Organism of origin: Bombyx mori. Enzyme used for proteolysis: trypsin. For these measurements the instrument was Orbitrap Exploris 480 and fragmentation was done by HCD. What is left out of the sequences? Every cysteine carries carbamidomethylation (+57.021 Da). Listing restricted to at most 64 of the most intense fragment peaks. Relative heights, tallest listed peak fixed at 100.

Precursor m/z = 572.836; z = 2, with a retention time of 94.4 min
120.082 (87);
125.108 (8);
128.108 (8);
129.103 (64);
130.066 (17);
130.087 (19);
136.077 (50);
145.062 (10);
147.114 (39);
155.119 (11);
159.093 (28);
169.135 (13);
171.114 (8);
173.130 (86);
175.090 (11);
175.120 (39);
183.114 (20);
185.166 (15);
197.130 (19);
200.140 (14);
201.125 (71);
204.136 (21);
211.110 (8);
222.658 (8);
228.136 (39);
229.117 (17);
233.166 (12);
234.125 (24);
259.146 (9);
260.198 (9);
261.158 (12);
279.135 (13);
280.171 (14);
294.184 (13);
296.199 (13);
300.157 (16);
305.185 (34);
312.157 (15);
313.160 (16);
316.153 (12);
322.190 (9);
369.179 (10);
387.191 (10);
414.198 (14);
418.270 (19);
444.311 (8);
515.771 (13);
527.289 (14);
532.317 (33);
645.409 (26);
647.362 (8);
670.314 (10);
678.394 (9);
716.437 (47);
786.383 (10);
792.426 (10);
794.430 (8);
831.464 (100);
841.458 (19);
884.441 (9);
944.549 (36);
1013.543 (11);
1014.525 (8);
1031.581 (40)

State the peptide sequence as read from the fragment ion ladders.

Neutral precursor mass: 1143.657 Da, from m/z 572.836 at charge 2+.

We read the y series from the C-terminus, starting from water plus a proton (19.018):
y1 147.114: +128.096 = K
y2 204.136: +57.022 = G
y3 305.185: +101.049 = T
y4 418.270: +113.085 = L/I
y5 532.317: +114.047 = N
y7 716.437: +184.120 = perhaps A + L/I (order unknown)
y8 831.464: +115.027 = D
y9 944.549: +113.085 = L/I
y10 1031.581: +87.032 = S
Gap from the last y ion to MH+: 113.08 = L/I

Putting the steps together: LSLD[184.120]NLTGK. This is not a full sequence. Leu and Ile weigh the same, so both are written L.

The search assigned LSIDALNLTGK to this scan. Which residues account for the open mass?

The gap of 184.120 is AL, calculated 184.121.
Whole peptide: calculated 1143.650 Da, measured 1143.657.

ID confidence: 0.99
Fragment ions:
m/z 129.103: y1-H2O
m/z 130.087: y1-NH3
m/z 147.114: y1
m/z 173.130: a2
m/z 183.114: b2-H2O
m/z 200.140: int LN-CO
m/z 201.125: b2
m/z 204.136: y2
m/z 228.136: int LN
m/z 296.199: b3-H2O
m/z 300.157: int IDA
m/z 305.185: y3
m/z 316.153: int SID
m/z 387.191: int SIDA
m/z 418.270: y4
m/z 532.317: y5
m/z 716.437: y7
m/z 831.464: y8
m/z 944.549: y9
m/z 1031.581: y10